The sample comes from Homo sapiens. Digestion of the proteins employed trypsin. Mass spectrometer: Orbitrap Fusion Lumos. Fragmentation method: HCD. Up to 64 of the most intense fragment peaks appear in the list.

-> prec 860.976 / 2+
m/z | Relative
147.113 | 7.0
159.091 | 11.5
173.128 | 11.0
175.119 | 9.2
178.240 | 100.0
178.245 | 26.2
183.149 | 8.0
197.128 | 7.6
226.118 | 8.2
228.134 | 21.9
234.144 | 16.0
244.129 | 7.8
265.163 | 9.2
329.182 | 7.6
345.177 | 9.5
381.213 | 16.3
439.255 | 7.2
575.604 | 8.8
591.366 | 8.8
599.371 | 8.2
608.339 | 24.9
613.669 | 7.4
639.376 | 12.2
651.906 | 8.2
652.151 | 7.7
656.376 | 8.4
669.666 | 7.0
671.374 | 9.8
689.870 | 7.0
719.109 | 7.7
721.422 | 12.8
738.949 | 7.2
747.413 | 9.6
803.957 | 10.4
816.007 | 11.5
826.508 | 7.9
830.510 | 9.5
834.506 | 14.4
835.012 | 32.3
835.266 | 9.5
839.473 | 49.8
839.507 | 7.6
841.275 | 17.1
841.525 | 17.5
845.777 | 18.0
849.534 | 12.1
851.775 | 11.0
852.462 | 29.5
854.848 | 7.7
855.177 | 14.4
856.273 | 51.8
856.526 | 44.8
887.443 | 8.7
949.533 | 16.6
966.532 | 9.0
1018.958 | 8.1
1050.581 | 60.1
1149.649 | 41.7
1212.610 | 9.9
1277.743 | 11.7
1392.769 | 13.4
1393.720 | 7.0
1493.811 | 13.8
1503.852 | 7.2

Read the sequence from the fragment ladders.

At charge 2+, a precursor m/z of 860.976 gives a neutral mass of 1719.937 Da.

y ions, from the C-terminus, starting at water plus a proton (19.018):
y1 147.113: +128.095 = K
y2 234.144: +87.031 = S
y3 381.213: +147.069 = F
y(n) 608.339: +227.126 = possibly A + R, or L/I + N, or Q + V (order not shown)
y(n) 721.422: +113.083 = L/I
y(n) 834.506: +113.084 = L/I
y(n) 949.533: +115.027 = D
y(n) 1050.581: +101.048 = T
y(n) 1149.649: +99.068 = V
y(n) 1277.743: +128.094 = K
y(n) 1392.769: +115.026 = D
y(n) 1493.811: +101.042 = T
From the last y ion to the intact peptide (MH+): 227.13 = possibly A + R, or L/I + N, or Q + V (order not shown)

The b series goes from the N-terminus, and its starting value is a proton (1.007):
b2 228.134: +227.127 = possibly A + R, or L/I + N, or Q + V (order not shown)
b3 329.182: +101.048 = T
b(n) 671.374: +342.192 = possibly R + W (order not shown)
b(n) 887.443: +216.069 = possibly D + T, or E + S (order not shown)

Combined: [gap 227.127]TDKVTDLL[gap 227.126]FSK. These steps give only the mass of each gap. L stands for leucine or isoleucine, which have the same mass.

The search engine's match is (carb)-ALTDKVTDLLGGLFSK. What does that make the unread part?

(carb)-AL weighs 227.127, for the gap of 227.127.
GGL weighs 227.127, for the gap of 227.126.
Its calculated mass is 1719.941 Da, and the precursor gives 1719.937.

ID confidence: highly likely
Matched peaks:
  147.113 y1
  228.134 b2
  234.144 y2
  329.182 b3
  345.177 int. TDK
  381.213 y3
  608.339 y6
  639.376 y12^2
  671.374 b6
  721.422 y7
  747.413 y14^2
  803.957 y15^2
  834.506 y8
  852.462 p-NH3^2
  887.443 b8
  949.533 y9
  1050.581 y10
  1149.649 y11
  1277.743 y12
  1392.769 y13
  1493.811 y14